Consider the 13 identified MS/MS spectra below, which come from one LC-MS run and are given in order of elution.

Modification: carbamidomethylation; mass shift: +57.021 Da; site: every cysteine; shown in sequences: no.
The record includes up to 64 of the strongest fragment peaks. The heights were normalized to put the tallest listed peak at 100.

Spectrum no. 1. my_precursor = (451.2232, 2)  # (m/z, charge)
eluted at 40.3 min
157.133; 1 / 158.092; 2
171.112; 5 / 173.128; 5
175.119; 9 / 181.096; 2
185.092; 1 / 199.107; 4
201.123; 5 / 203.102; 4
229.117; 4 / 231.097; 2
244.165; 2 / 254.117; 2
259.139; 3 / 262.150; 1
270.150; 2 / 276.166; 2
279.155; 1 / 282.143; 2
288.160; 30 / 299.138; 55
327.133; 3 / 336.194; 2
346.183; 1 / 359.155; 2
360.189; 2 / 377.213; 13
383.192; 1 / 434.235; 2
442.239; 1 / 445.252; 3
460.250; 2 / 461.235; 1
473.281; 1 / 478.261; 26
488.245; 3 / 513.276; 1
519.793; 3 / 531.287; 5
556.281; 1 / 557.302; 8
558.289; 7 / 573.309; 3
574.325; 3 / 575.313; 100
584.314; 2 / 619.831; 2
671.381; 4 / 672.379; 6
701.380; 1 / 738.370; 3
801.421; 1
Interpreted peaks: 175.119 is y1 | 276.166 is y2 | 377.213 is y3 | 478.261 is y4 | 575.313 is y5 | 288.160 is y5²⁺ | 738.370 is y6 | 327.133 is b2 | 158.092 is y1-NH3 | 259.139 is y2-NH3 | 360.189 is y3-NH3 | 460.250 is y4-H2O | 461.235 is y4-NH3 | 557.302 is y5-H2O | 558.289 is y5-NH3 | 279.155 is y5-H2O²⁺ | 299.138 is a2 | 171.112 is int. PT-CO | 181.096 is int. PT-H2O | 185.092 is int. TT-H2O | 199.107 is int. PT | 203.102 is int. TT
Rank 1: YYPTTTR, confident, 99%
Calculated mass: 900.4341 Da
Neutral mass: 900.432 Da

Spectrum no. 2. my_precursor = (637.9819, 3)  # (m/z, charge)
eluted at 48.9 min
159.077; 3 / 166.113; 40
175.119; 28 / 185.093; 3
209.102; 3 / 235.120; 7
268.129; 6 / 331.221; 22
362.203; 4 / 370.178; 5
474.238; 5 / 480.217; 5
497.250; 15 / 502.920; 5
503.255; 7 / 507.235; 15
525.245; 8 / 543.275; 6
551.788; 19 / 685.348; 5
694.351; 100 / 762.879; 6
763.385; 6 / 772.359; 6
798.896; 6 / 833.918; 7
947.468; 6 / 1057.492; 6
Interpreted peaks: 175.119 is y1 | 331.221 is y2 | 166.113 is y2²⁺ | 503.255 is y8²⁺ | 551.788 is y9²⁺ | 694.351 is y12²⁺ | 762.879 is y13²⁺ | 833.918 is y15²⁺ | 159.077 is b2 | 525.245 is b6 | 543.275 is y9-NH3²⁺ | 685.348 is y12-H2O²⁺ | 370.178 is b5-H2O | 507.235 is b6-H2O | 497.250 is a6 | 185.093 is int. PS | 209.102 is int. AH | 235.120 is int. HP | 763.385 is y13²⁺ isotope
Rank 1: TGSAAHPSTPPGEIYDRR, probable, 90%
Calculated mass: 1910.9235 Da
Neutral mass: 1910.924 Da

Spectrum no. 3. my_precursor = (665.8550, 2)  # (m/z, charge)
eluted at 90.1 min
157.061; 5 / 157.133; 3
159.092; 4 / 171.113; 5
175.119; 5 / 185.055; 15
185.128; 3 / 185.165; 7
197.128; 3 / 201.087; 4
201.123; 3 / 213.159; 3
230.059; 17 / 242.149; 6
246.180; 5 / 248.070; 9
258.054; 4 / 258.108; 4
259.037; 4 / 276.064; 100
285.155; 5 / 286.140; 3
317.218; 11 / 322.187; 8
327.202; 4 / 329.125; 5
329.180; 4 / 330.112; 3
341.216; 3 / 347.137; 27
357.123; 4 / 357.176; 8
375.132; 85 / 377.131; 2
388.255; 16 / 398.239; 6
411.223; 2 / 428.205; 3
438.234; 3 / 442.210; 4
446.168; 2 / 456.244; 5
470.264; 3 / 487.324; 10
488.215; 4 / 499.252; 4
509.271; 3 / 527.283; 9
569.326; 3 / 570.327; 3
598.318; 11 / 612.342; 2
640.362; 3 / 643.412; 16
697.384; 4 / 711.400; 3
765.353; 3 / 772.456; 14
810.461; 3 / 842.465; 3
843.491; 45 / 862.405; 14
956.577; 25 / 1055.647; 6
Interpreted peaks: 246.180 is y2 | 317.218 is y3 | 388.255 is y4 | 487.324 is y5 | 643.412 is y7 | 772.456 is y8 | 843.491 is y9 | 956.577 is y10 | 1055.647 is y11 | 276.064 is b2 | 375.132 is b3 | 488.215 is b4 | 258.054 is b2-H2O | 357.123 is b3-H2O | 248.070 is a2 | 347.137 is a3 | 157.133 is int. IA-CO | 171.113 is int. VA | 185.128 is int. IA | 185.165 is int. VI-CO | 201.087 is int. AE | 213.159 is int. VI | 242.149 is int. VAA | 258.108 is int. AEG | 286.140 is int. EGV | 327.202 is int. GVVA | 341.216 is int. VVAA | 357.176 is int. AEGV
Rank 1: CDVIAEGVVAAVK, confident, 99%
Calculated mass: 1329.6962 Da
Neutral mass: 1329.695 Da

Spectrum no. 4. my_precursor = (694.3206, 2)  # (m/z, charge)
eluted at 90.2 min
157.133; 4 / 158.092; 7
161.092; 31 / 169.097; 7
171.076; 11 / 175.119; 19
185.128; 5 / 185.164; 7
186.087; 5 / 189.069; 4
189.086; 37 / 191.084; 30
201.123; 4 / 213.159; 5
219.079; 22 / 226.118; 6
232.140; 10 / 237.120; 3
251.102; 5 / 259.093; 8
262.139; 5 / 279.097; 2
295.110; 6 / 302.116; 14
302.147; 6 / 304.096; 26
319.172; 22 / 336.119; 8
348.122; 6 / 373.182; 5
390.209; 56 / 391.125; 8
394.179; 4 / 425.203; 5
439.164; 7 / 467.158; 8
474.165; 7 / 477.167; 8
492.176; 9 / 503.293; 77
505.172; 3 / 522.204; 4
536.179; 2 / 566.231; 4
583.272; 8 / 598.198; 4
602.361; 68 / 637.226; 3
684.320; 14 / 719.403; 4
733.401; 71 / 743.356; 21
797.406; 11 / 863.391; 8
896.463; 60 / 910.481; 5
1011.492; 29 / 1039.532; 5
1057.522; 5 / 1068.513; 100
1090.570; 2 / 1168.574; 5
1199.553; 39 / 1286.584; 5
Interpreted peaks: 175.119 is y1 | 232.140 is y2 | 319.172 is y3 | 390.209 is y4 | 503.293 is y5 | 602.361 is y6 | 733.401 is y7 | 896.463 is y8 | 1011.492 is y9 | 1068.513 is y10 | 1199.553 is y11 | 1286.584 is y12 | 189.086 is b2 | 492.176 is b5 | 158.092 is y1-NH3 | 302.147 is y3-NH3 | 373.182 is y4-NH3 | 171.076 is b2-H2O | 302.116 is b3-H2O | 474.165 is b5-H2O | 637.226 is b6-H2O | 161.092 is a2 | 157.133 is int. IA-CO | 185.128 is int. IA | 185.164 is int. VI-CO | 189.069 is int. MG | 213.159 is int. VI | 251.102 is int. DY-CO | 279.097 is int. DY | 295.110 is int. YM | 304.096 is int. MGD | 336.119 is int. GDY | 391.125 is int. SMGD | 394.179 is int. YMV | 467.158 is int. MGDY
Rank 1: TSMGDYMVIASGR, confident, 99%
Calculated mass: 1386.6272 Da
Neutral mass: 1386.627 Da
Likely also present: SMEEIITGTYDK, 2+, precursor 693.83. Ions: 219.079 is b2 | 262.139 is y2 | 348.122 is b3 | 425.203 is y3 | 477.167 is b4 | 583.272 is y5 | 684.320 is y6 | 797.406 is y7 | 910.481 is y8 | 1039.532 is y9 | 1168.574 is y10

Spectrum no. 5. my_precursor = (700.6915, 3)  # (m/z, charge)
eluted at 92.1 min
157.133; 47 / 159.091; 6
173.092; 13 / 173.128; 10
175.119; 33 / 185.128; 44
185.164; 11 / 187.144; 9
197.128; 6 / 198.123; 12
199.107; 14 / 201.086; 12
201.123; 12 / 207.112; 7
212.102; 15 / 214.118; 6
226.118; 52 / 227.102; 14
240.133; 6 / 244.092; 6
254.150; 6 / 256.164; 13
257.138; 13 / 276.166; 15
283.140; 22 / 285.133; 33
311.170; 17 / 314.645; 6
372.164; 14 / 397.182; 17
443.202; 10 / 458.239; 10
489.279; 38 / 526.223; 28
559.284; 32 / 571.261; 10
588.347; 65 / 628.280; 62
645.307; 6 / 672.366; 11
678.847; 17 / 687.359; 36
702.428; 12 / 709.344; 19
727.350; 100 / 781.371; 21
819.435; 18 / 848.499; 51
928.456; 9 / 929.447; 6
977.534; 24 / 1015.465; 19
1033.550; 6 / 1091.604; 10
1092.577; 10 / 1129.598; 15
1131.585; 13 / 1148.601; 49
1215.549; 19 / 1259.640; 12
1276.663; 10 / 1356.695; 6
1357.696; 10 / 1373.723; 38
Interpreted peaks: 175.119 is y1 | 276.166 is y2 | 489.279 is y4 | 588.347 is y5 | 848.499 is y7 | 977.534 is y8 | 1148.601 is y10 | 1276.663 is y11 | 1373.723 is y12 | 687.359 is y12²⁺ | 285.133 is b2 | 372.164 is b3 | 443.202 is b4 | 571.261 is b5 | 628.280 is b6 | 314.645 is b6²⁺ | 727.350 is b7 | 1131.585 is y10-NH3 | 1259.640 is y11-NH3 | 1356.695 is y12-NH3 | 678.847 is y12-NH3²⁺ | 709.344 is b7-H2O | 257.138 is a2 | 173.128 is int. VT-CO | 197.128 is int. VP | 198.123 is int. PQ-CO | 201.123 is int. VT | 214.118 is int. VN | 226.118 is int. PQ | 244.092 is int. NE | 254.150 is int. GVP | 283.140 is int. PQG | 397.182 is int. PQGN | 526.223 is int. PQGNE
Rank 1: HFSAQGVPQGNEFIVNVTR, confident, 99%
Calculated mass: 2099.0548 Da
Neutral mass: 2099.053 Da
Likely also present: ATVPNVFIPETGR, 2+, precursor 700.88. Ions: 173.092 is b2 | 559.284 is y5 | 672.366 is y6 | 819.435 is y7 | 1129.598 is y10

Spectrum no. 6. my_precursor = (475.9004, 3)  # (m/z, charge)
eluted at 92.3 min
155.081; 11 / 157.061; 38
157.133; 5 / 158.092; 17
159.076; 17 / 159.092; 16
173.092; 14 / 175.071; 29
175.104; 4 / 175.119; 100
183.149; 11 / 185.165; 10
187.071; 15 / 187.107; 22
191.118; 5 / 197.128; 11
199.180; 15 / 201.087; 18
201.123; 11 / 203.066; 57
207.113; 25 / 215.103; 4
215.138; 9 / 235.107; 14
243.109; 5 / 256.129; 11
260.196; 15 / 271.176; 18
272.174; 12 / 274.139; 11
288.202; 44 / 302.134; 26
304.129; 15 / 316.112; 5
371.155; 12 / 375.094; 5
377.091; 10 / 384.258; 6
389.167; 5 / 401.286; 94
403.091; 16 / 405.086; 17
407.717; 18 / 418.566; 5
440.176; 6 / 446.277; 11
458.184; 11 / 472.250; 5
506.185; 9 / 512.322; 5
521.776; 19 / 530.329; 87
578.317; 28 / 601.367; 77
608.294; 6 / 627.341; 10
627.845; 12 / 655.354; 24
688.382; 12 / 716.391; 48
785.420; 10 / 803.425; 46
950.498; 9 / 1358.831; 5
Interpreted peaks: 175.119 is y1 | 288.202 is y2 | 401.286 is y3 | 530.329 is y4 | 601.367 is y5 | 716.391 is y6 | 803.425 is y7 | 950.498 is y8 | 203.066 is b2 | 302.134 is b3 | 389.167 is b4 | 158.092 is y1-NH3 | 271.176 is y2-NH3 | 384.258 is y3-NH3 | 512.322 is y4-H2O | 785.420 is y7-H2O | 371.155 is b4-H2O | 458.184 is b5-H2O | 175.071 is a2 | 274.139 is a3 | 159.076 is int. DA-CO | 173.092 is int. AE-CO | 187.071 is int. DA | 187.107 is int. VS | 201.087 is int. AE | 207.113 is int. SF-CO | 215.103 is int. DV | 235.107 is int. SF | 316.112 is int. DAE
Rank 1: SDVSSFSDAELLR, confident, 99%
Calculated mass: 1424.6783 Da
Neutral mass: 1424.679 Da

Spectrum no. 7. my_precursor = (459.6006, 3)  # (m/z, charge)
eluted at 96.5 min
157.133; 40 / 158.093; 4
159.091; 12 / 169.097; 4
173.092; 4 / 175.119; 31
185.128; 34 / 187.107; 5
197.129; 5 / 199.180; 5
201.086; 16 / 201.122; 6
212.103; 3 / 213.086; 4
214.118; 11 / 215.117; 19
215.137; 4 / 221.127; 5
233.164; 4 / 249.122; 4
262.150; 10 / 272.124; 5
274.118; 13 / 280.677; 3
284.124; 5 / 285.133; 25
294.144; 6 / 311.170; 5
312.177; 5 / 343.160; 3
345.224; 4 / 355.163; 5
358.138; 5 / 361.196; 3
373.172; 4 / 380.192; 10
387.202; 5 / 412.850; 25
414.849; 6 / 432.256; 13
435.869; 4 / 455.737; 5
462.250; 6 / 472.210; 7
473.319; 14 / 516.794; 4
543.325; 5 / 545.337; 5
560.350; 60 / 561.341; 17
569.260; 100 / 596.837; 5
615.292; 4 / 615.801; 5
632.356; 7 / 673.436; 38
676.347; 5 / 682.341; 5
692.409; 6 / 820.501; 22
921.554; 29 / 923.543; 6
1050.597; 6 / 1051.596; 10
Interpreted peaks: 473.319 is y4 | 560.350 is y5 | 280.677 is y5²⁺ | 673.436 is y6 | 820.501 is y7 | 921.554 is y8 | 1050.597 is y9 | 596.837 is y11²⁺ | 632.356 is y12²⁺ | 185.128 is b2 | 543.325 is y5-NH3 | 516.794 is y9-H2O²⁺ | 157.133 is a2 | 214.118 is int. AAA | 272.124 is int. AAE | 343.160 is int. AAAE | 373.172 is int. AAET
Rank 1: LAAAETFLSGLRK, confident, 99%
Calculated mass: 1375.7823 Da
Neutral mass: 1375.780 Da
Likely also present: NPVSWLIPCHR, 3+, precursor 460.24. Ions: 175.119 is y1 | 212.103 is b2 | 311.170 is b3 | 312.177 is y2 | 472.210 is y3 | 569.260 is y4 | 682.341 is y5

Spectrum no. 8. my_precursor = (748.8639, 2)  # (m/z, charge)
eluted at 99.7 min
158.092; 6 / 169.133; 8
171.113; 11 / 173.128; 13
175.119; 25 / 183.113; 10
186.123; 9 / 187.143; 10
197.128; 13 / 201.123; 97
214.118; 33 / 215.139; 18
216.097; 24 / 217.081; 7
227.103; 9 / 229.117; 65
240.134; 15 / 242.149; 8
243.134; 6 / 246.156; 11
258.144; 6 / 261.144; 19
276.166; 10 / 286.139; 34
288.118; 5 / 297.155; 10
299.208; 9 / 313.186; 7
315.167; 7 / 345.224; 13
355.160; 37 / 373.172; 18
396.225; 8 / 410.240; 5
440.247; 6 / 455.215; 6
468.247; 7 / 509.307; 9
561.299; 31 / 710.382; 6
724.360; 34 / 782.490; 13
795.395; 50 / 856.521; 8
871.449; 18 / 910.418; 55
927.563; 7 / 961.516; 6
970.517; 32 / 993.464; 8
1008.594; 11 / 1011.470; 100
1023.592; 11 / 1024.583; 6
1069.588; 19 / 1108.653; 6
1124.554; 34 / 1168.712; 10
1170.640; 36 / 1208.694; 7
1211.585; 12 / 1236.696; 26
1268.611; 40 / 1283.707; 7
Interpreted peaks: 175.119 is y1 | 246.156 is y2 | 345.224 is y3 | 561.299 is y5 | 724.360 is y6 | 795.395 is y7 | 910.418 is y8 | 1011.470 is y9 | 1124.554 is y10 | 1211.585 is y11 | 1268.611 is y12 | 229.117 is b2 | 286.139 is b3 | 373.172 is b4 | 158.092 is y1-NH3 | 993.464 is y9-H2O | 355.160 is b4-H2O | 468.247 is b5-H2O | 201.123 is a2 | 258.144 is a3 | 171.113 is int. LG | 187.143 is int. LT-CO | 197.128 is int. LT-H2O | 215.139 is int. LT | 217.081 is int. TD | 288.118 is int. TDA
Rank 1: DLGSLTDAYSEVAR, confident, 99%
Calculated mass: 1495.7155 Da
Neutral mass: 1495.713 Da

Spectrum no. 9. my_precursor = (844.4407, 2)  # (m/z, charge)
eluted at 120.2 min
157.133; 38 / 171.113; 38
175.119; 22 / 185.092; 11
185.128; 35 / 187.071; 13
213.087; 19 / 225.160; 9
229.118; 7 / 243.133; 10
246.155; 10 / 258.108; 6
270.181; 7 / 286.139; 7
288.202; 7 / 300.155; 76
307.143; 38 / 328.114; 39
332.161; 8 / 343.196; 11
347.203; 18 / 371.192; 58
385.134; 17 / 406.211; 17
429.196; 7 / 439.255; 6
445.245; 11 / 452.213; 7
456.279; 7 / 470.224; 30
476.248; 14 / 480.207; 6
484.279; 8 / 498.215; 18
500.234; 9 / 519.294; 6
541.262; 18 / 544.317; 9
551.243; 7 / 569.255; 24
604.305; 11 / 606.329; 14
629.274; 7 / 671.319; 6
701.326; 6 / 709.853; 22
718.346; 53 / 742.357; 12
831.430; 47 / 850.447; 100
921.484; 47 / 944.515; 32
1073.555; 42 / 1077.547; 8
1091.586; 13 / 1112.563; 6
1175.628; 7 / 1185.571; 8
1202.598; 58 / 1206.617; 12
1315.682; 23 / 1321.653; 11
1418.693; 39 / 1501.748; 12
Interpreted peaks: 307.143 is y2 | 406.211 is y3 | 519.294 is y4 | 606.329 is y5 | 850.447 is y7 | 921.484 is y8 | 1091.586 is y10 | 1206.617 is y11 | 1321.653 is y12 | 1418.693 is y13 | 709.853 is y13²⁺ | 171.113 is b2 | 270.181 is b3 | 286.139 is int. DGL | 328.114 is int. PDD | 332.161 is int. PFS | 385.134 is int. PDDG | 445.245 is int. PFSL | 498.215 is int. PDDGL | 569.255 is int. PDDGLA
Rank 1: GLVPDDGLAPFSLVCK, confident, 99%
Calculated mass: 1686.8651 Da
Neutral mass: 1686.867 Da

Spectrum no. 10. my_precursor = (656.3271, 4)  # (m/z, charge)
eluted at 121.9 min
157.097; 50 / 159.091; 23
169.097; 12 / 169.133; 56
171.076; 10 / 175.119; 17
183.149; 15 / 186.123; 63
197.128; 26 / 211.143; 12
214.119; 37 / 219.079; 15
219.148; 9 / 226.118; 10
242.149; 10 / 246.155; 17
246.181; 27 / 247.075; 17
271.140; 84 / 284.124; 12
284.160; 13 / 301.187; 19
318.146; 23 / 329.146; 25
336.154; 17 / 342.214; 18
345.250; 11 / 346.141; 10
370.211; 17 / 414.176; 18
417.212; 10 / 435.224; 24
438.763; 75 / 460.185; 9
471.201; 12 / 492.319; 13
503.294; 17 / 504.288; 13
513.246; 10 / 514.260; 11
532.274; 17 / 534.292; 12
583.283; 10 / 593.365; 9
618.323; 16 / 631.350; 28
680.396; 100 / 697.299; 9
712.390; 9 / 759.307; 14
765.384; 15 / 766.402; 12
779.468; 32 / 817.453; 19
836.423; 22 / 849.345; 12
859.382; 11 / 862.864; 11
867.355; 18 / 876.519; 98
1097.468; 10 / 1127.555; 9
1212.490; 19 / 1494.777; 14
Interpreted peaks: 246.181 is y2 | 345.250 is y3 | 492.319 is y4 | 593.365 is y5 | 680.396 is y6 | 779.468 is y7 | 876.519 is y8 | 438.763 is y8²⁺ | 1494.777 is y14 | 157.097 is b2 | 271.140 is b3 | 370.211 is b4 | 503.294 is y9-H2O²⁺ | 342.214 is a4 | 284.124 is int. PGE | 284.160 is int. PVS | 318.146 is int. STF-H2O | 329.146 is int. NVD | 336.154 is int. STF | 346.141 is int. VDM | 414.176 is int. FEH | 435.224 is int. VSTF | 460.185 is int. NVDM | 513.246 is int. VFEH | 532.274 is int. PVSTF
Rank 1: GVNVDMVFEHPGESTFPVSTFVVK, probable, 90%
Calculated mass: 2621.2836 Da
Neutral mass: 2621.279 Da
Likely also present: WADPLWSDGVAFDQVTR, 3+, precursor 654.98. Ions: 175.119 is y1 | 583.283 is b5 | 618.323 is y5 | 765.384 is y6 | 836.423 is y7

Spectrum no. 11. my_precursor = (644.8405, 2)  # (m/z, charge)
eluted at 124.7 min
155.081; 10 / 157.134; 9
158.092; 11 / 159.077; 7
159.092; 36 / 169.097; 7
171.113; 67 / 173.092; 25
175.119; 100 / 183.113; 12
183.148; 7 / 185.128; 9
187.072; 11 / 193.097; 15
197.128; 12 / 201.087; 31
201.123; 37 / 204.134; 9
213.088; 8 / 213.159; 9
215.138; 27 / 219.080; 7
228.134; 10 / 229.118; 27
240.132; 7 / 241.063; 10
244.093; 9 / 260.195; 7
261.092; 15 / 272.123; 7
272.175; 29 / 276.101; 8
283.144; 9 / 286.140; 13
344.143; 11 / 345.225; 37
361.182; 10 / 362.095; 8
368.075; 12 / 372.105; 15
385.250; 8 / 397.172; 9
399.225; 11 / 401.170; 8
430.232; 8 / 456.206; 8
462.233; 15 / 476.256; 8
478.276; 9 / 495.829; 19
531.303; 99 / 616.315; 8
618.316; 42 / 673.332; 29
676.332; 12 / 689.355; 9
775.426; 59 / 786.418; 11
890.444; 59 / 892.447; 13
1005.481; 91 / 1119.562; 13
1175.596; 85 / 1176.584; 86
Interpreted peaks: 175.119 is y1 | 345.225 is y3 | 531.303 is y4 | 775.426 is y6 | 890.444 is y7 | 1005.481 is y8 | 1175.596 is y10 | 171.113 is b2 | 399.225 is b4 | 158.092 is y1-NH3 | 201.123 is int. LD-CO | 229.118 is int. LD | 286.140 is int. GLD | 344.143 is int. LDD | 401.170 is int. GLDD | 159.092 is imm(W)
Rank 1: IGLDDMIWAVR, confident, 99%
Calculated mass: 1287.6645 Da
Neutral mass: 1287.666 Da

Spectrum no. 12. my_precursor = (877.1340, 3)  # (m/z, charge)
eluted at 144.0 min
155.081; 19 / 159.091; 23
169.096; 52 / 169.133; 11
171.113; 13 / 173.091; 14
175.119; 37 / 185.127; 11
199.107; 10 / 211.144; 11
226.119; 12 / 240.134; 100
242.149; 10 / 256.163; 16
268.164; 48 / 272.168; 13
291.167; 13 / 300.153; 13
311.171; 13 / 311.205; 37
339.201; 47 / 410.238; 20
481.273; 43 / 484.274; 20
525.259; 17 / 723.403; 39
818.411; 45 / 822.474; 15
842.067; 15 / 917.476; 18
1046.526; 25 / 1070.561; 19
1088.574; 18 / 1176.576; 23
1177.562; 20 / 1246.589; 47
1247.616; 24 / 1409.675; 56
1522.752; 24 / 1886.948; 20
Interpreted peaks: 291.167 is y3 | 525.259 is y5 | 818.411 is y8 | 917.476 is y9 | 1046.526 is y10 | 1246.589 is y12 | 1409.675 is y13 | 1522.752 is y14 | 173.091 is b2 | 1088.574 is b22²⁺ | 155.081 is b2-H2O | 268.164 is b3-H2O | 240.134 is int. PAA | 242.149 is int. AAV | 256.163 is int. AAL | 339.201 is int. PAAV | 410.238 is int. PAAVA | 481.273 is int. PAAVAA
Rank 1: ATLPAAVAALEVIYAEEVGHVAYGSK, probable, 90%
Calculated mass: 2628.3799 Da
Neutral mass: 2628.380 Da

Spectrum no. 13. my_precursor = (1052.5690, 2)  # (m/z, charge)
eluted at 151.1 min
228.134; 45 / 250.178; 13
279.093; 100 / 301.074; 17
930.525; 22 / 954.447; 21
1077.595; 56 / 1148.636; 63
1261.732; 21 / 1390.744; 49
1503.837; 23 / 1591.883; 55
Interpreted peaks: 930.525 is y8 | 1077.595 is y9 | 1148.636 is y10 | 1261.732 is y11 | 1390.744 is y12 | 1503.837 is y13 | 228.134 is b2
Rank 1: LNASQSLELAFLVAEELTR, probable, 90%
Calculated mass: 2103.1212 Da
Neutral mass: 2103.123 Da

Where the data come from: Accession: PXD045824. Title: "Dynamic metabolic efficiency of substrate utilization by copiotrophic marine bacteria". The study's record names Alteromonas macleodii and Ruegeria pomeroyi DSS-3. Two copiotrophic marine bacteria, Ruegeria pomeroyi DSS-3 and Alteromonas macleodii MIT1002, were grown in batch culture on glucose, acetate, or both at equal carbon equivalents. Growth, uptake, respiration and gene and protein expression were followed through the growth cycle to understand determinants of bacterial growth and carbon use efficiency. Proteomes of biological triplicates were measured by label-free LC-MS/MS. Sample conditions: strain: DSS-3; material: cells; medium: acetate. Enzyme: trypsin. Source instrument: Orbitrap Fusion.